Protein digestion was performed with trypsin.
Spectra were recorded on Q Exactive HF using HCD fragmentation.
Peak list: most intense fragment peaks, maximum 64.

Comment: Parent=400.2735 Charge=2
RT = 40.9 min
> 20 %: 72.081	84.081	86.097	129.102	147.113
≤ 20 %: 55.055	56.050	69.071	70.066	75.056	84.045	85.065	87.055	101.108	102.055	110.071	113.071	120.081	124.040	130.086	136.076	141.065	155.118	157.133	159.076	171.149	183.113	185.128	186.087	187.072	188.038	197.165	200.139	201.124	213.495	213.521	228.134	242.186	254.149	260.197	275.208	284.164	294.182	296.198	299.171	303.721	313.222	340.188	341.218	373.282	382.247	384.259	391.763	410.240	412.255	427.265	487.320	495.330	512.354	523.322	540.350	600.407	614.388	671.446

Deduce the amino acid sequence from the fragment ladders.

Neutral precursor mass: 798.532 Da, from m/z 400.2735 at charge 2+.

y series (read from the C-terminus; start 19.018, water plus a proton):
y1 147.113: +128.095 = K
y2 260.197: +113.084 = L/I
y3 373.282: +113.085 = L/I
y4 487.320: +114.038 = N
y5 600.407: +113.087 = L/I
y6 671.446: +71.039 = A
From: last y ion; to: whole peptide (MH+); difference: 128.09 = K

The b series goes from the N-terminus, and its starting value is a proton (1.007):
b2 200.139: +199.132 = a gap that may be A + K (this step gives no order)
b3 313.222: +113.083 = L/I
b4 427.265: +114.043 = N
b5 540.350: +113.085 = L/I
From the final b ion to the full peptide (MH+, water subtracted): 241.18 = a gap that may be K + L/I (this step gives no order)

matched_peptide = KAINILK; calculated_mass = 798.533 Da. Telling L from I takes more than these masses.

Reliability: confident
Fragment matches:
- immonium K-NH3, 84.08
- immonium L/I, 86.10
- immonium N, 87.06
- a1, 101.11
- y1-H2O, 129.10
- y1-NH3, 130.09
- y1, 147.11
- b2-NH3, 183.11
- b2, 200.14
- y2-H2O, 242.19
- y2, 260.20
- b3-NH3, 296.20
- int. AIN, 299.17
- b3, 313.22
- int. INI, 341.22
- y3, 373.28
- precursor-NH3^2, 391.76
- b4-NH3, 410.24
- int. AINI, 412.26
- b4, 427.27
- y4, 487.32
- a5, 512.35
- b5-NH3, 523.32
- b5, 540.35
- y5, 600.41
- y6, 671.45